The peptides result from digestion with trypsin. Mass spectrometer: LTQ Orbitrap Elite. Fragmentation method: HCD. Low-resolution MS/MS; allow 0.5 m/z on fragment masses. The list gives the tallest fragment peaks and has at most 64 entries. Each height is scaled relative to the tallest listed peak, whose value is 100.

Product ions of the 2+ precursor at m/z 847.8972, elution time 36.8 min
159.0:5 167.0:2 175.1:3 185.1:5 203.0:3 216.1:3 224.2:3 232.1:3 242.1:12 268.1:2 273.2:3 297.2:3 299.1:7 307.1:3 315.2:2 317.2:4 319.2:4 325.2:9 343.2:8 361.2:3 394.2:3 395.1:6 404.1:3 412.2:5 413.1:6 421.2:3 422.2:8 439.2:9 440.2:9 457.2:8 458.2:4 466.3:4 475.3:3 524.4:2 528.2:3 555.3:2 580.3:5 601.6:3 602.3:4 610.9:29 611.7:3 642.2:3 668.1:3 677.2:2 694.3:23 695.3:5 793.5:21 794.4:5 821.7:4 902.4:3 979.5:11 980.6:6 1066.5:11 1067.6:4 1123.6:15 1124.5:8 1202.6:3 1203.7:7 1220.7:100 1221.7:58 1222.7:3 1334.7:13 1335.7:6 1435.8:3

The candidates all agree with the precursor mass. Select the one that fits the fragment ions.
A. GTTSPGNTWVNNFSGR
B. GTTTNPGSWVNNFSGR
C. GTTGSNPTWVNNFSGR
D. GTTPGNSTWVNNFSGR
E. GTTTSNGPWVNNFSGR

Choose B, GTTTNPGSWVNNFSGR. Totals of matched b and y ions: 11 for A, 19 for B, 13 for C, 12 for D and 14 for E.

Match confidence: 99%
Fragment assignments: y1 175.1; y3 319.2; y4 466.3; y5 580.3; y6 694.3; y7 793.5; y8 979.5; y9 1066.5; y10 1123.6; y11 1220.7; y11(2+) 610.9; y12 1334.7; b4 361.2; b5 475.3; b9 902.4; y11-H2O 1202.6; y11-NH3 1203.7; b3-H2O 242.1; b4-H2O 343.2; b5-H2O 457.2; b6-NH3 555.3; y6 M+1 695.3; y7 M+1 794.4; y8 M+1 980.6; y9 M+1 1067.6; y10 M+1 1124.5; y11 M+1 1221.7; y12 M+1 1335.7